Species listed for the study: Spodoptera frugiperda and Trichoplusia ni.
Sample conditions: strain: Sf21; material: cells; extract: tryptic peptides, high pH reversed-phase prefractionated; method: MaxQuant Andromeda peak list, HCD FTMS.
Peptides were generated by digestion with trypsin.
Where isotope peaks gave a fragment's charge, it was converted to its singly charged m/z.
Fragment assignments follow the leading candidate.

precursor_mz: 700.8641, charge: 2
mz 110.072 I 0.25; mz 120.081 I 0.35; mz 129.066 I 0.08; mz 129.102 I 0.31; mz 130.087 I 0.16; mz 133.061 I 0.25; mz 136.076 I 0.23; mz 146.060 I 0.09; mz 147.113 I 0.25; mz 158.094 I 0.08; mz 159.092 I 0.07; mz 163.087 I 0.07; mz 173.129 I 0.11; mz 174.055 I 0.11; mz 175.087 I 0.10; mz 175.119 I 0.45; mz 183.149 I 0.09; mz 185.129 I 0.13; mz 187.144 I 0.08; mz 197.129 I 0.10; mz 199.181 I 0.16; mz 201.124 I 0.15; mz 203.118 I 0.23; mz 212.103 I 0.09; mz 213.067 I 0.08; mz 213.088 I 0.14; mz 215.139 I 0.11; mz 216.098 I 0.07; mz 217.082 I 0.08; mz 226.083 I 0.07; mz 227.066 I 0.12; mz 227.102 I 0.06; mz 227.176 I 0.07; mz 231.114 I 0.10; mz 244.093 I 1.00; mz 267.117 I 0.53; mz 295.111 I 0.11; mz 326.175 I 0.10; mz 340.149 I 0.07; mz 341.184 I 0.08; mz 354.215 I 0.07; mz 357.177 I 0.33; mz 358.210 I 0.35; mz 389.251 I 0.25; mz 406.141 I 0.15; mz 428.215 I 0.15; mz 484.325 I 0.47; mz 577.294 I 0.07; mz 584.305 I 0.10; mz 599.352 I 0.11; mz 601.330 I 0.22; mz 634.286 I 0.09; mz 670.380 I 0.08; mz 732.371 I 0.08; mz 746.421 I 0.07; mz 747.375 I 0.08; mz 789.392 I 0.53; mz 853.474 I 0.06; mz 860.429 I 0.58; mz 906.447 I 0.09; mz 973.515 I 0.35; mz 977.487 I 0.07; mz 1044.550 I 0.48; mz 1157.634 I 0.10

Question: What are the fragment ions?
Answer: 175.12 = y1 +R | 389.25 = y3 +IT | 601.33 = y5 +PD | 732.37 = y6 +M | 789.39 = y7 +G | 860.43 = y8 +A | 973.52 = y9 +L | 1044.55 = y10 +A | 1157.63 = y11 +I | 244.09 = b2 +DQ | 357.18 = b3 +I | 428.22 = b4 +A | 158.09 = y1-17 | 584.31 = y5-17 | 226.08 = b2-18 | 227.07 = b2-17 | 340.15 = b3-17 | 216.10 = a2 | 129.07 = AG internal | 185.13 = IA internal | 187.14 = IT-28 internal | 197.13 = IT-18 internal | 213.09 = PD internal | 215.14 = IT internal

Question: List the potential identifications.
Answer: DQIALAGMPDITR - 99%

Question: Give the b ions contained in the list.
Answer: b2, b3 and b4.

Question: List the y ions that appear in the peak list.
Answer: y1, y3, y5, y6, y7, y8, y9, y10 and y11.

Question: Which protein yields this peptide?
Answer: Transcription factor Sox-8 (LOC118272886, A0A9R0EMA2, Spodoptera frugiperda), residues 141 to 153; number of other genes with the same peptide: 1.

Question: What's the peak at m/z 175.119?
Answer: That's y1 at m/z 175.119, in other words the last residue (R), charge 1+.